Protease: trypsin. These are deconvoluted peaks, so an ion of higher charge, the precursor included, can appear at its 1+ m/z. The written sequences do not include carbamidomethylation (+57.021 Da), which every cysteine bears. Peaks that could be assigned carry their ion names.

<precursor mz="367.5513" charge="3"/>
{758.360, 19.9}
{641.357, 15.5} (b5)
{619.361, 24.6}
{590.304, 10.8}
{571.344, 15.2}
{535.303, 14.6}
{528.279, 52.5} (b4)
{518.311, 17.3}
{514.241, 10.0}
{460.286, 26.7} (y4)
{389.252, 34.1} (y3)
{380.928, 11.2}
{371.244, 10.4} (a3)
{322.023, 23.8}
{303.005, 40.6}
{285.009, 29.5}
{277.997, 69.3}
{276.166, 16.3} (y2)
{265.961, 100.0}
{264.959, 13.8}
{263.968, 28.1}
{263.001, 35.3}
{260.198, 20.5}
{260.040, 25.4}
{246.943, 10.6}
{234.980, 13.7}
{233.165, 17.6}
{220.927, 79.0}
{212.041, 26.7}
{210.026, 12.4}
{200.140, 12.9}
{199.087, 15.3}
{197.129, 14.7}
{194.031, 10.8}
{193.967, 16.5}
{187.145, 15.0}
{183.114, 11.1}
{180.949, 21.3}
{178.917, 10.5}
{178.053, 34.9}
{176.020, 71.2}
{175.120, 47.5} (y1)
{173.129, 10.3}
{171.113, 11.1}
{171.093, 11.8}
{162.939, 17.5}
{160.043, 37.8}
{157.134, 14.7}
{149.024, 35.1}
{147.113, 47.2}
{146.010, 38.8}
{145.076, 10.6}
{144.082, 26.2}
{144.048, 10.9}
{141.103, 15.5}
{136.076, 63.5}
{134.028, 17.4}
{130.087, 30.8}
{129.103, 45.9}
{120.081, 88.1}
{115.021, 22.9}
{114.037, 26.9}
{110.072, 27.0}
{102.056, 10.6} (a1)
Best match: ERLELALTR
Match confidence: likely, 80%
Close rivals: none of these [unlikely, 20%]